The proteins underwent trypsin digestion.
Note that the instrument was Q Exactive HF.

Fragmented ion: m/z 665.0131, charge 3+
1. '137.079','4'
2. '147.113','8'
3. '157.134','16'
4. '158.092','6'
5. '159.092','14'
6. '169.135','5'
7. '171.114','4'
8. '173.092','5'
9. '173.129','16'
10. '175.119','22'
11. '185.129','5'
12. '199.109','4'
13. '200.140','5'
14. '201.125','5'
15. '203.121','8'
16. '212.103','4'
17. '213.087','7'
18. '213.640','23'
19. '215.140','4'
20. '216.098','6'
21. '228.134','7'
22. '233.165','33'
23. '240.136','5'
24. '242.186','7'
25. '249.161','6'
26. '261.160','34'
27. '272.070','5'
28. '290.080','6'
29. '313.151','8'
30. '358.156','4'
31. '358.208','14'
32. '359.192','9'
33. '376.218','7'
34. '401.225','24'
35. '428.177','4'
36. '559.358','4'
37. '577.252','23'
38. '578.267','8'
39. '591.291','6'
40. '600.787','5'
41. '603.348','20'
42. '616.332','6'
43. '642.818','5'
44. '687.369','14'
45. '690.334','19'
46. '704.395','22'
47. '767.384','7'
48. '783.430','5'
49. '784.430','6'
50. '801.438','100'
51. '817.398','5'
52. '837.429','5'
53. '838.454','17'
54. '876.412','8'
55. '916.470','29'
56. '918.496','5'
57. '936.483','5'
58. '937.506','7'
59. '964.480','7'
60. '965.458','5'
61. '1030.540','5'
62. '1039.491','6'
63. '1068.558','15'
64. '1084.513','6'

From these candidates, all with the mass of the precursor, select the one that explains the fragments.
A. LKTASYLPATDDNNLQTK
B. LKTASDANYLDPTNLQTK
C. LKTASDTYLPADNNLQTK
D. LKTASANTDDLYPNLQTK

B, sequence LKTASDANYLDPTNLQTK. Matched b and y fragment ions: 6 for A, 12 for B, 7 for C and 5 for D.

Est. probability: 0.99
Fragment assignments:
mz,ion
147.113,y1
171.114,PT-CO internal
173.092,TA internal
199.109,PT internal
200.140,NL-CO internal
213.087,DP internal
216.098,TN internal
228.134,NL internal
242.186,b2
313.151,PTN internal
358.208,y3-H2O
359.192,y3-NH3
376.218,y3
401.225,y7²⁺
428.177,DPTN internal
603.348,y5
616.332,b6
687.369,b7
704.395,y6
783.430,y7-H2O
784.430,y7-NH3
801.438,y7
817.398,y15-NH3²⁺
876.412,y16²⁺
916.470,y8
936.483,a9
964.480,b9